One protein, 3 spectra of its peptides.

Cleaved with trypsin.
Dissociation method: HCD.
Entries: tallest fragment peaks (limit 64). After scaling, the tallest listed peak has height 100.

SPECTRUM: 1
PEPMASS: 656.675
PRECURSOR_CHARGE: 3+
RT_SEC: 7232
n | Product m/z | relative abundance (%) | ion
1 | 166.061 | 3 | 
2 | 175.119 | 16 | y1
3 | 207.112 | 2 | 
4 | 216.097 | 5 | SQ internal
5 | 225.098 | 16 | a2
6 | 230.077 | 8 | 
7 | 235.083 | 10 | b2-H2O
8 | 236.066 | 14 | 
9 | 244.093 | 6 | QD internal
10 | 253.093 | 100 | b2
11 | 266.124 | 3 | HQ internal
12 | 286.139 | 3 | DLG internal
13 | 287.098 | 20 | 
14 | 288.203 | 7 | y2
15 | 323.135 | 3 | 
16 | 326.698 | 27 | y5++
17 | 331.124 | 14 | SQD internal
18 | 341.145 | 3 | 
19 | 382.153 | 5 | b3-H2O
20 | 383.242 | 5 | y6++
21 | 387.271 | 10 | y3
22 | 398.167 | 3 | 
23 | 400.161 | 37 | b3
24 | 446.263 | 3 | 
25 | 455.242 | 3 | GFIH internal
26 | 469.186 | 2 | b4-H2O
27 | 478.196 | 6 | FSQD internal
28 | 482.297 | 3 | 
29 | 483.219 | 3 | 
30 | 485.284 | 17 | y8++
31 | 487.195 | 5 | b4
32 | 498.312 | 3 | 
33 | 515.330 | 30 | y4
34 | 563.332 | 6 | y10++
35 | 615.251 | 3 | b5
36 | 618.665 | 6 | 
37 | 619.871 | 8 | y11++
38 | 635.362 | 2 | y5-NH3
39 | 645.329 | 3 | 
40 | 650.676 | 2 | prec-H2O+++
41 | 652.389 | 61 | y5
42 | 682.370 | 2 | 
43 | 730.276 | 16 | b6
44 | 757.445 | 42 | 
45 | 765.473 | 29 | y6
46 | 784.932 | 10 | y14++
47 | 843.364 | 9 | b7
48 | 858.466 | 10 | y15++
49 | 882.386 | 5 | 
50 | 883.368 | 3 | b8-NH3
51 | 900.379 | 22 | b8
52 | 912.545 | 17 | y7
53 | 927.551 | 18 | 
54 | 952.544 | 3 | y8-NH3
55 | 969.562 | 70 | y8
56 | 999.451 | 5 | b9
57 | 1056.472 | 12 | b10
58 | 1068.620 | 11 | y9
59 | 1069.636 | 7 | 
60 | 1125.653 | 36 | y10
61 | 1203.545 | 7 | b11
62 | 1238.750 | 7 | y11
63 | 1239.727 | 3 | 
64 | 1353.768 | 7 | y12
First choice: DHFSQDLGVGFIHQVLR
Certainty: 0.99
Not ruled out: -

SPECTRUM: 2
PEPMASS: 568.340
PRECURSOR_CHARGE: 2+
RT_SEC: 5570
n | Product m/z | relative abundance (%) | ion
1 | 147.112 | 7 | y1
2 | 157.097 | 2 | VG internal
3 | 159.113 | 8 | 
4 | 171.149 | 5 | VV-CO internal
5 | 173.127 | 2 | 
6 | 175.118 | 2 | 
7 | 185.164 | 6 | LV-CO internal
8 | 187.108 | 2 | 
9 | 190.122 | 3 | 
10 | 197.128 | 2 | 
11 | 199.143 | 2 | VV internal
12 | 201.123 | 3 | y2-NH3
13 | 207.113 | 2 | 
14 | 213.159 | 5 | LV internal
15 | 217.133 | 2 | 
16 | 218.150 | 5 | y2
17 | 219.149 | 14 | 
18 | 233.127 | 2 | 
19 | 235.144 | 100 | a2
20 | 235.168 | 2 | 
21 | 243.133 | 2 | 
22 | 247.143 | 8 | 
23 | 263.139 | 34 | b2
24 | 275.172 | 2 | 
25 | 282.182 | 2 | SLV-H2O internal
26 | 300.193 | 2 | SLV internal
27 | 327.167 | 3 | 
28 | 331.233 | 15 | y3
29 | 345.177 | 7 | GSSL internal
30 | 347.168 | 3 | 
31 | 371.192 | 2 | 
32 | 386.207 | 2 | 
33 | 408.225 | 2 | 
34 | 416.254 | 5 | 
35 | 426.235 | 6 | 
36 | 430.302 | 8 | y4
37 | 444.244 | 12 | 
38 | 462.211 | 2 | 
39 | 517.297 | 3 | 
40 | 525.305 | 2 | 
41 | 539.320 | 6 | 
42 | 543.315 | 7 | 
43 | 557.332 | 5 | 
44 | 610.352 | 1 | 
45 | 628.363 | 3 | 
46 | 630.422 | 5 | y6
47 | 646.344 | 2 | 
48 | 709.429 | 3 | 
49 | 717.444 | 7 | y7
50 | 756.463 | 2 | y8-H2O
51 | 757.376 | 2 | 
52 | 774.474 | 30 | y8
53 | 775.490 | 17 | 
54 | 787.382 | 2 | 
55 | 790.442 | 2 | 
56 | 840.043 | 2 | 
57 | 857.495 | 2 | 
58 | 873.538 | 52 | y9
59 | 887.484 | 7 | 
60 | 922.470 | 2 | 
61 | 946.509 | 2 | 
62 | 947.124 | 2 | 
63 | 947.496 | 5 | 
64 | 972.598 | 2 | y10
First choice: YVVGSSLVLAK
Certainty: 0.99
Not ruled out: -

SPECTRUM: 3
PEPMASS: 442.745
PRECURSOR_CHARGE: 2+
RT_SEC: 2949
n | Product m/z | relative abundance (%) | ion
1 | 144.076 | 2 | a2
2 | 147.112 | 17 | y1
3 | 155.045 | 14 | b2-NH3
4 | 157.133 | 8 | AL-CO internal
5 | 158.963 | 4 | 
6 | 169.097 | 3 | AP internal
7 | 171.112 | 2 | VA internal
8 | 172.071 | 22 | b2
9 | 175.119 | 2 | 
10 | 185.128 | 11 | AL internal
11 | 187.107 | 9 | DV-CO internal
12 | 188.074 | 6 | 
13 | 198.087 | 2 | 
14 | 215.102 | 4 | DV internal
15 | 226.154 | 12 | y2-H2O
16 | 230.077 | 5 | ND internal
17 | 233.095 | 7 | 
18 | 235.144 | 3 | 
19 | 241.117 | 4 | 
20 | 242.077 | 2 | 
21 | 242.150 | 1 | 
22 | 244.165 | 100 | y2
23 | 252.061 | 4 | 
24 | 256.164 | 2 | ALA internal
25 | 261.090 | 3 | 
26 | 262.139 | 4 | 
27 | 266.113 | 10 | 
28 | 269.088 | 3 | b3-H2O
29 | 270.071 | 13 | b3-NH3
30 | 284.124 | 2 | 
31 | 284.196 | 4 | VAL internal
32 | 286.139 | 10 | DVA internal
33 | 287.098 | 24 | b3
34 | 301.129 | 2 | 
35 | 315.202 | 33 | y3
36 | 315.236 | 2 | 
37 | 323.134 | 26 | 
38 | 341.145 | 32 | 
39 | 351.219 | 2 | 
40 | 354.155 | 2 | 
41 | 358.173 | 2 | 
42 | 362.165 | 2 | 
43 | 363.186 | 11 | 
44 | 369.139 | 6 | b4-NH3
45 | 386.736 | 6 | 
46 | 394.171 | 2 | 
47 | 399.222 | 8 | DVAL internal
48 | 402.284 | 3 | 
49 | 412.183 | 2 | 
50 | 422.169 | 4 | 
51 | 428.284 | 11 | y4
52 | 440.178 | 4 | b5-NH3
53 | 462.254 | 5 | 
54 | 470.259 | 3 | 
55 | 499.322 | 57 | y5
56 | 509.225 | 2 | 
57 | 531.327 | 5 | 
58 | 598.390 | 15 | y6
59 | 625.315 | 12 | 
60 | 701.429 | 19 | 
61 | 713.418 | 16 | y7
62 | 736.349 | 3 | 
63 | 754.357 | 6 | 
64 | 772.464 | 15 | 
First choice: GNDVALAPK
Certainty: 0.99
Not ruled out: -

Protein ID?
Arginine N-succinyltransferase (B9G79_17640, A0A1Z3NCS0, Bdellovibrio bacteriovorus).

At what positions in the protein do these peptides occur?
YVVGSSLVLAK (68-78), DHFSQDLGVGFIHQVLR (95-111), GNDVALAPK (310-318).

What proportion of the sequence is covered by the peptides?
The peptides cover 37 of the 342 residues, i.e. 11%.